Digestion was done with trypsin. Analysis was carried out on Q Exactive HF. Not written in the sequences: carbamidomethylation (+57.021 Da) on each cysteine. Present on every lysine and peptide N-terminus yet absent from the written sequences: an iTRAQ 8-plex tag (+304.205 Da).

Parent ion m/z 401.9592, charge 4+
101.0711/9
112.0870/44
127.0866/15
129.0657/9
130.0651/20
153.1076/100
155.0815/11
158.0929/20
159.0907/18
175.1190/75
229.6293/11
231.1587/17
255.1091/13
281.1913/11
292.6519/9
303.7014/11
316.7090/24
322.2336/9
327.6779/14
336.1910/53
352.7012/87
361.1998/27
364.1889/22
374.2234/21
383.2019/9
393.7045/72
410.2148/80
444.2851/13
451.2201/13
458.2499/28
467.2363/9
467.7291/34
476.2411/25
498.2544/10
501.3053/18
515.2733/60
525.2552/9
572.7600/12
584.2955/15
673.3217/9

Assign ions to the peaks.
y1 +R	175.1190
y2 +W	361.1998
y3 +P	458.2499
y3²⁺	229.6293
y4 +G	515.2733
y5²⁺ +R	336.1910
y6²⁺ +D	393.7045
y7²⁺ +D	451.2201
y10²⁺ +GAD	572.7600
b1²⁺ +R	231.1587
b4²⁺ +GAD	352.7012
b5²⁺ +D	410.2148
b6²⁺ +D	467.7291
b7³⁺ +R	364.1889
b8³⁺ +G	383.2019
y1-NH3	158.0929
y4-NH3	498.2544
y5-NH3²⁺	327.6779
b2-NH3	501.3053
internal GA-CO	101.0711
internal GP-CO	127.0866
internal GA	129.0657
internal GP	155.0815
imm R-NH3	112.0870
imm W	159.0907

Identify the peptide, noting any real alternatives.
{"RGADDDRGPWR": 0.99}

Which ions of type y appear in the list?
y1, y2, y3, y4, y5, y6, y7 and y10.

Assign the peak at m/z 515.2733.
m/z 515.2733, ion y4, the last 4 residues (GPWR), charge 1+.

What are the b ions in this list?
b1, b4, b5, b6, b7 and b8.